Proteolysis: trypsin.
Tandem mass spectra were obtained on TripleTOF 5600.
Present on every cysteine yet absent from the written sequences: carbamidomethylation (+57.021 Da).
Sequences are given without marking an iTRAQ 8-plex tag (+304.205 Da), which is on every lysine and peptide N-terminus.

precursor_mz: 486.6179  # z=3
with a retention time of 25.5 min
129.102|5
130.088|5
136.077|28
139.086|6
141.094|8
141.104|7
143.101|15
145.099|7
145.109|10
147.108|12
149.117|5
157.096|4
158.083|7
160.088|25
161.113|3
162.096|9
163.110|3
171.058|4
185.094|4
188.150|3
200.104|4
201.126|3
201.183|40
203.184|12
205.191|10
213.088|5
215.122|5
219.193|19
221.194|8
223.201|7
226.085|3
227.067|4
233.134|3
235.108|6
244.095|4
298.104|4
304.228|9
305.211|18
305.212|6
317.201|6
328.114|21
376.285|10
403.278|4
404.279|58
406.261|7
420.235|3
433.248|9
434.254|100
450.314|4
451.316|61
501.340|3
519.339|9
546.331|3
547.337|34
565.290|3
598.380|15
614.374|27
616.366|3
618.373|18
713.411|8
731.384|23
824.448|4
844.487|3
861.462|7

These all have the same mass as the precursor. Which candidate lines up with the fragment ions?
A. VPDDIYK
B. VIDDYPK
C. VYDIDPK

It is A, VPDDIYK. b and y ion matches: 7 for A, 2 for B and 2 for C.

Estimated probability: 0.99
Annotation: 451.316 is y1 +K, 614.374 is y2 +Y, 404.279 is b1 +V, 501.340 is b2 +P, 616.366 is b3 +D, 731.384 is b4 +D, 844.487 is b5 +I, 376.285 is a1, 328.114 is PDD internal, 136.077 is immonium Y, 305.211 is intact tag